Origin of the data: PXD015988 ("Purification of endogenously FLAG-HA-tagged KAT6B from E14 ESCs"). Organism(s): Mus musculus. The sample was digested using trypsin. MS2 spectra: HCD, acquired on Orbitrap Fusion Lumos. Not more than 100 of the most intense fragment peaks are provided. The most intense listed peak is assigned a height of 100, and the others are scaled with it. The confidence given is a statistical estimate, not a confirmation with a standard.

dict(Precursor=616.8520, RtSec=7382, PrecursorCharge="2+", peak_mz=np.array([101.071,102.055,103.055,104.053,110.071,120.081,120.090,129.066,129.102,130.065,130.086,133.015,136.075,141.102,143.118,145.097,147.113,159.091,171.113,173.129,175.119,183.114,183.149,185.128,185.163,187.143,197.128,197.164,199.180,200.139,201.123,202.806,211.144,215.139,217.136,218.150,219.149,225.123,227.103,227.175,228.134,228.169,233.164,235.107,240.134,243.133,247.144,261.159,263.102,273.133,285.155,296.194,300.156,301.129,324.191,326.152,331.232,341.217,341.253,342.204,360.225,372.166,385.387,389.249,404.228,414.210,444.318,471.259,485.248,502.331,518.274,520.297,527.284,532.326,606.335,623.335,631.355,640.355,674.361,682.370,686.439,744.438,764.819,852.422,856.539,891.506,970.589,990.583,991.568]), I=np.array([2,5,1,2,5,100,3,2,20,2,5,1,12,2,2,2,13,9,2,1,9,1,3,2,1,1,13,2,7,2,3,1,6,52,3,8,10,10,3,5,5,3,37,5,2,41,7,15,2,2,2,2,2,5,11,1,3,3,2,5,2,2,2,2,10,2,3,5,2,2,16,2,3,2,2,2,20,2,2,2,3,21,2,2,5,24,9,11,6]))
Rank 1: ELVFLINWAK
Confidence: 99%
Other candidates: none found
Modifications: none
Molecular formula: C61H93N13O14
Calculated monoisotopic mass: 1231.6965 Da
Intensity explained: 68%
Bonds covered: 8 of 9
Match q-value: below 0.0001
Protein: Steroid hormone receptor ERR2 (Esrrb, Q61539)
Location: 250-259
Stretches of unproven order: E1-L2
Peaks accounted for:
* 102.055 = a1
* 120.081 = F immonium
* 129.102 = y1-H2O
* 130.086 = y1-NH3
* 147.113 = y1
* 159.091 = W immonium
* 199.180 = int LI-CO
* 200.139 = y2-H2O
* 201.123 = y2-NH3
* 215.139 = a2
* 218.150 = y2
* 219.149 = int VF-CO
* 225.123 = b2-H2O
* 227.175 = int LI
* 228.134 = int IN
* 243.133 = b2
* 247.144 = int VF
* 273.133 = int NW-CO
* 301.129 = int NW
* 324.191 = b3-H2O
* 341.217 = int LIN
* 342.204 = b3
* 360.225 = int LVF
* 372.166 = int NWA
* 404.228 = y3
* 414.210 = int INW
* 471.259 = b4-H2O
* 485.248 = int INWA
* 518.274 = y4
* 631.355 = y5
* 744.438 = y6
* 891.506 = y7
* 990.583 = y8
Probable co-eluting peptide: FLNGLEILLAK, charge 2, m/z 615.87; its peaks: b2 261.159, y3 331.232, y4 444.318, y6 686.439, y9 970.589